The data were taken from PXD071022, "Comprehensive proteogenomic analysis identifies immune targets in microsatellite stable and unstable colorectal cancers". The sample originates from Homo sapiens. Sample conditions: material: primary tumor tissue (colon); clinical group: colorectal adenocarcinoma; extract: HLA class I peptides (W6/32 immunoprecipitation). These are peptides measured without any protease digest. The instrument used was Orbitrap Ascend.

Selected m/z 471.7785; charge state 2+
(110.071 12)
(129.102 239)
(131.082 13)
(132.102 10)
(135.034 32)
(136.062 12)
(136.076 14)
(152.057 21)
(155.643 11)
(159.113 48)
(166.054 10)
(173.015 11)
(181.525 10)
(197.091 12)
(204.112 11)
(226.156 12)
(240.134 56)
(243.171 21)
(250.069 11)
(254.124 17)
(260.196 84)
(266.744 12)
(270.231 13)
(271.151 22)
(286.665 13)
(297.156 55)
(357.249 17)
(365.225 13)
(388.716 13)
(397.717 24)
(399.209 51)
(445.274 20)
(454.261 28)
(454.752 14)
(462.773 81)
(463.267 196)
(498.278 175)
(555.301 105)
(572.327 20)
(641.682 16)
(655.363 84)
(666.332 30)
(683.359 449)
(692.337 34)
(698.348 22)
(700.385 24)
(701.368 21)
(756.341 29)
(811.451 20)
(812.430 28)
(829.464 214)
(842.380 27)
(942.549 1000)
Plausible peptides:
1) NRQVGQKL - 0.99
Theoretical neutral mass: 941.5407 Da
Mass error: +1.9 ppm
Bonds covered: 6 of 7
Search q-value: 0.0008
Explained peaks:
mz,ion
132.10,y1
260.20,y2
445.27,y4
271.15,b2
399.21,b3
498.28,b4
555.30,b5
683.36,b6
811.45,b7
243.17,y2-NH3
254.12,b2-NH3
666.33,b6-NH3
397.72,b7-NH3^2+
655.36,a6
462.77,prec-H2O^2+
463.27,prec-NH3^2+
942.55,prec